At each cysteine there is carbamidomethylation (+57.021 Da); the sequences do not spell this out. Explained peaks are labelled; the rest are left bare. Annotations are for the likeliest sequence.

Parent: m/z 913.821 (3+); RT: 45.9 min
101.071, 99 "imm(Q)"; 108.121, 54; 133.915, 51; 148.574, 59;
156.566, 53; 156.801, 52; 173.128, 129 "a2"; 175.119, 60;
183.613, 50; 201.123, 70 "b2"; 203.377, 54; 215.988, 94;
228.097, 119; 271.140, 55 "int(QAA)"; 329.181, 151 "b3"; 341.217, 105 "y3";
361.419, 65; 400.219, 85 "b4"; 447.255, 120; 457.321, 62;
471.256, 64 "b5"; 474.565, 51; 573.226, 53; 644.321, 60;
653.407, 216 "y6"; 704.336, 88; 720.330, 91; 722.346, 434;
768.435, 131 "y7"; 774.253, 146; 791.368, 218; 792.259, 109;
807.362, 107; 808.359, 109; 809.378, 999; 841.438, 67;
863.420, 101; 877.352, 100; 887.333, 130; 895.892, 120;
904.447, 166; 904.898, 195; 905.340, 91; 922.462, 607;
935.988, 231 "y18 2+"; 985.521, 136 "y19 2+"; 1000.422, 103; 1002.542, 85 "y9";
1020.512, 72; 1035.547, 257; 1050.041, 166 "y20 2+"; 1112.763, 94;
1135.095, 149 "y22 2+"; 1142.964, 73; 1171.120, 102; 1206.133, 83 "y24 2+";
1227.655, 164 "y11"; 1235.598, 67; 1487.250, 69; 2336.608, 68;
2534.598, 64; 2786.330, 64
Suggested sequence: SLQAAGLEVGAISDVTPQPHN[Deamidated]GVRPPK
Confidence: 0.90
Also possible: -
Matched intensity: 26%; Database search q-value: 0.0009; Species: Mycobacterium tuberculosis; Precursor neutral mass: 2738.441 Da; Order not shown by the fragments: S1-L2, G6-L7, G10-T16, P17-Q18, P19-H20, G22-R24, P25-K27

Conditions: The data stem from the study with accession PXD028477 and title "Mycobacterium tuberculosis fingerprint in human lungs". The study covers Homo sapiens and Mycobacterium tuberculosis H37Rv. Proof-of-concept study testing whether pulmonary tuberculosis can be diagnosed from exhaled breath condensate (EBC) by detecting Mycobacterium tuberculosis lipids, lipoarabinomannan and proteins. Label-free proteomics compared individual EBCs from smear-positive adult TB patients and culture- or smear-positive children with healthy adults, healthy children and adults with bacterial pneumonia, and followed some children during anti-TB treatment. Sample conditions: material: exhaled breath condensate; extract: total protein, trypsin digest. enzyme=trypsin. Instrument = Q Exactive HF-X.